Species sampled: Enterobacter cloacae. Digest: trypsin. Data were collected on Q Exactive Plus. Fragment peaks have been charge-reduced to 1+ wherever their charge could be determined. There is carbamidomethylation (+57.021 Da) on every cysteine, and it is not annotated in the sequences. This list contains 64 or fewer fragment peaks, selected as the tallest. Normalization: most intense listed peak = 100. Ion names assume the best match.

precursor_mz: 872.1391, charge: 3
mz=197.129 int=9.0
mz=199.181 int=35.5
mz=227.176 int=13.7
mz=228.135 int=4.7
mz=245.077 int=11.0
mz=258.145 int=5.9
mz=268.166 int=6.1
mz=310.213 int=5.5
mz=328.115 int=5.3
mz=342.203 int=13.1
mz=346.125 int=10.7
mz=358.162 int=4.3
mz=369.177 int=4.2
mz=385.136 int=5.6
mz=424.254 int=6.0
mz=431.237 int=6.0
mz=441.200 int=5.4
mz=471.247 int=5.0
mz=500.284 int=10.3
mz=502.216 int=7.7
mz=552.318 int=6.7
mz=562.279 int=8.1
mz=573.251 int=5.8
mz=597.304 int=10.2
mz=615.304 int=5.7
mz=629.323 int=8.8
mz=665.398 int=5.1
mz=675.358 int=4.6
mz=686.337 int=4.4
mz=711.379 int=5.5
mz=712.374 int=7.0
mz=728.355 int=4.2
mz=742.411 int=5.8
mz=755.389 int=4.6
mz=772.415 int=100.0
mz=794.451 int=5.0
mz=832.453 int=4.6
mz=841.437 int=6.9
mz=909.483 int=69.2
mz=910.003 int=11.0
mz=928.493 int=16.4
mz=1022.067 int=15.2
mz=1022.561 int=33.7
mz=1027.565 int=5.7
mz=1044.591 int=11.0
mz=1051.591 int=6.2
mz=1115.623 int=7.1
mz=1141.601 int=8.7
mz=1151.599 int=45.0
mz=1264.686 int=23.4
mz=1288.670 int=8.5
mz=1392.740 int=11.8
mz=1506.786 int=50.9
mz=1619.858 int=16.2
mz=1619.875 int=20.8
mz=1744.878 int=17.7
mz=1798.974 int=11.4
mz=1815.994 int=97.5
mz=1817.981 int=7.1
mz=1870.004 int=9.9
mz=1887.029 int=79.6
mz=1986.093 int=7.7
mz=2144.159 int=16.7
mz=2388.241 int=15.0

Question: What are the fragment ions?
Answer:
int PV 197.129
a2 199.181
b2 227.176
int IN 228.135
int DE 245.077
int TGV 258.145
int VAP 268.166
int PVI 310.213
int DET-18 328.115
b3 342.203
int DET 346.125
int IDE 358.162
int PVIN 424.254
y3 431.237
b4 471.247
int PVINQ 552.318
y4 562.279
b6 629.323
int PVINQI 665.398
y5 675.358
y6-17 755.389
y6 772.415
y7 909.483
y18^2 1022.067
y8 1022.561
y9 1151.599
y10 1264.686
y11 1392.740
y12 1506.786
y13 1619.875
y15-17 1798.974
y15 1815.994
y16-17 1870.004
y16 1887.029
y17 1986.093
y19 2144.159
y21 2388.241

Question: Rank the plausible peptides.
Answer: LIDETGVAPVINQIELHPLMQQR 99%